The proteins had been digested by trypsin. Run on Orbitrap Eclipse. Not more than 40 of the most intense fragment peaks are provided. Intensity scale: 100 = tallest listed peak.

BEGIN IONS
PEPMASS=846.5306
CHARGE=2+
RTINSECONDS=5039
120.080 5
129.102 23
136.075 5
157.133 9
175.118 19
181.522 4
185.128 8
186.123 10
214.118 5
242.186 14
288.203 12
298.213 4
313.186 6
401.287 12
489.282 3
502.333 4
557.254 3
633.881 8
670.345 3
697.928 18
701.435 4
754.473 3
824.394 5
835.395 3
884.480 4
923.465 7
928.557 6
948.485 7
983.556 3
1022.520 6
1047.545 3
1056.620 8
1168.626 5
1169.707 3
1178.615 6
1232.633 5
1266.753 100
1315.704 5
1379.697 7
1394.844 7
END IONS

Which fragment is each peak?
y1 175.12
y2 288.20
y4 489.28
y6 701.44
y8 928.56
y9 1056.62
y10 1169.71
y11 1266.75
y11++ 633.88
y12 1394.84
y12++ 697.93
y13++ 754.47
b2 185.13
b3 298.21
a2 157.13
internal VN-CO 186.12
internal VN 214.12
internal IK 242.19

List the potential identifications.
AIIKPLQQVLVNSLR
Est. probability: 99%
Could also be: -

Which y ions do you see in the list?
y1, y2, y4, y6, y8, y9, y10, y11, y12 and y13.

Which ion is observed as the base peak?
Identity of m/z 1266.753: y11 - the last 11 residues (PLQQVLVNSLR), charge 1+.

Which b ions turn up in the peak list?
b2 and b3.